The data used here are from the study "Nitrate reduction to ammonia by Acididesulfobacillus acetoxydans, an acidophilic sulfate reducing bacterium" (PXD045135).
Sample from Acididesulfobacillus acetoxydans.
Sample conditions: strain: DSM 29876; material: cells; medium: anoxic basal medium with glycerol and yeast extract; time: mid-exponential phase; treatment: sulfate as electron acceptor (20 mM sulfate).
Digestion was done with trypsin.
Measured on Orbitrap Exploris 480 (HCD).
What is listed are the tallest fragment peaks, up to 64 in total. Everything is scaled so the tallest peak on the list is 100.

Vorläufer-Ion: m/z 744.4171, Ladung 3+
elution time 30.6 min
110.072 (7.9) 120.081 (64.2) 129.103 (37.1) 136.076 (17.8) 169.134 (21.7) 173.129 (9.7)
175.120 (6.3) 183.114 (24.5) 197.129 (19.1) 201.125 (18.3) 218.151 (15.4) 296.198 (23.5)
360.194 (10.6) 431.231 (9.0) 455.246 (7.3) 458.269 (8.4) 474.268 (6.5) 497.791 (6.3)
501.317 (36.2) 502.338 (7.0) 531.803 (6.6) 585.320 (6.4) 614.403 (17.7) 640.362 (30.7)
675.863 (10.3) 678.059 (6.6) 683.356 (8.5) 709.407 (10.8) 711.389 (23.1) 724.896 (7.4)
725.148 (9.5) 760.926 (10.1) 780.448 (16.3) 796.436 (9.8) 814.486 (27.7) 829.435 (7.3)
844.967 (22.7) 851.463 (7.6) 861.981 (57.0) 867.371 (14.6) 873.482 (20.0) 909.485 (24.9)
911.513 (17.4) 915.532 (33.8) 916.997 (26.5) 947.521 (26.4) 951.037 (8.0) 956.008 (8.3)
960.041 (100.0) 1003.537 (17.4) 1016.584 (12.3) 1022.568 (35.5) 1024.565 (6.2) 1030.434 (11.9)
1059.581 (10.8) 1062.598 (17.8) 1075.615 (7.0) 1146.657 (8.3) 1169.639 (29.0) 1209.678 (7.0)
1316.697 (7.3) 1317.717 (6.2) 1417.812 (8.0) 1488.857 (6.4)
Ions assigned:
175.120: y1+
501.317: y4+
614.403: y5+
814.486: y7+
915.532: y8+
458.269: y8++
1062.598: y9+
531.803: y9++
1209.678: y10+
1059.581: y19++
909.485: b9+
455.246: b9++
1022.568: b10+
1169.639: b11+
585.320: b11++
1316.697: b12+
120.081: immonium F
Peptide call: IGALARPDDIFFTAELPKTR [0.90]
Molecular formula: C102H163N27O29; Mass error: +8.3 ppm; Share of listed intensity explained: 31%; Cleavages seen: 9 of 19; Protein match: Acetyl-coenzyme A synthetase (acsA, A0A8S0W2W4); Location: 587-606; Species: Acididesulfobacillus acetoxydans; Precursor neutral mass: 2230.229 Da; Order not shown by the fragments: G2-D9, A14-E15, P17-T19
Probably co-isolated: VTLPVYAAGTLAKPFKELDAK (3+, m/z 744.76): b2+ 201.125, y2+ 218.151, y8+ 947.521, y9+ 1075.615, y10+ 1146.657, y13+ 1417.812, y14+ 1488.857